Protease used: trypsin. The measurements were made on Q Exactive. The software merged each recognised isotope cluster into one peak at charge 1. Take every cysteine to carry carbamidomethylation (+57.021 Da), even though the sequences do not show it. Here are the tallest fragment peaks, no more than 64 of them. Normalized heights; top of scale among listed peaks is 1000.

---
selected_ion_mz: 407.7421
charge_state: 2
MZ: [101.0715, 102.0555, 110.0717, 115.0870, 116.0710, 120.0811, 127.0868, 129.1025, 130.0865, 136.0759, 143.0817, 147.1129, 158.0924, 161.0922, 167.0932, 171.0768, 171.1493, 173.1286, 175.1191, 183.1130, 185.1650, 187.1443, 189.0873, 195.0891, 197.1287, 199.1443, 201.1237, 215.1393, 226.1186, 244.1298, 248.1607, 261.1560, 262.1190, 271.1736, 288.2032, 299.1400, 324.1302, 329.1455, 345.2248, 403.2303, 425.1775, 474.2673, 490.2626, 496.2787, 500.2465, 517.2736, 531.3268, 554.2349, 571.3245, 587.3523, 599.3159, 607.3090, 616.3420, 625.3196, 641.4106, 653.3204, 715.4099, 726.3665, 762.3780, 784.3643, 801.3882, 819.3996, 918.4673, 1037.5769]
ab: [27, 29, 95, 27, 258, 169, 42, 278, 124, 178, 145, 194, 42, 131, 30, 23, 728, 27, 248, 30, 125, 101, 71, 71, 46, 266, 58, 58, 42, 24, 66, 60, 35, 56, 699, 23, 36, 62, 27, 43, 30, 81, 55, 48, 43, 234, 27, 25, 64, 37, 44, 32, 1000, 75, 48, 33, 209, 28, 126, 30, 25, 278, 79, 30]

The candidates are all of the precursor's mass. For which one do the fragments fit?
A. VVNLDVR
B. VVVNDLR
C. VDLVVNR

Answer: B
Match counts for b and y ions: 4 for A, 7 for B and 2 for C.

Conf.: 99%
Assigned peaks:
- 158.09: y(1)-NH3
- 171.15: a(2)
- 175.12: y(1)
- 199.14: b(2)
- 271.17: y(2)-NH3
- 288.20: y(2)
- 329.15: int(VND)
- 403.23: y(3)
- 500.25: y(4)-NH3
- 517.27: y(4)
- 599.32: y(5)-NH3
- 616.34: y(5)
- 715.41: y(6)